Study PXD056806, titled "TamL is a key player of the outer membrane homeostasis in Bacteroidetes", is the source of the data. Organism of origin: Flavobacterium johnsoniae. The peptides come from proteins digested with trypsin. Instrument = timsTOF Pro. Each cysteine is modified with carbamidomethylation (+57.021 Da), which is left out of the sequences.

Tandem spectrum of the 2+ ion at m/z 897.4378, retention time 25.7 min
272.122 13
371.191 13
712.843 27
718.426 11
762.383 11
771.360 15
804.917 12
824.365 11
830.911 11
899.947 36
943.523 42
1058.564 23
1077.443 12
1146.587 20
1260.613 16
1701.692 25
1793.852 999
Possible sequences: {"VDGVYDSDPEKNASAVK": "90%"}
Formula: C76H120N20O30
Explained intensity: 87%
Cleavages seen: 7 of 16
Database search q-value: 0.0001
Protein match: Uridylate kinase (pyrH, A0A1M5TEC9)
Measured neutral mass: 1792.861 Da
Marked peaks:
272.122 13 b3
371.191 13 b4
712.843 27 unknown
718.426 11 unknown
762.383 11 unknown
771.360 15 unknown
804.917 12 unknown
824.365 11 b16++
830.911 11 unknown
899.947 36 unknown
943.523 42 y9
1058.564 23 y10
1077.443 12 b10
1146.587 20 unknown
1260.613 16 y12
1701.692 25 unknown
1793.852 999 precursor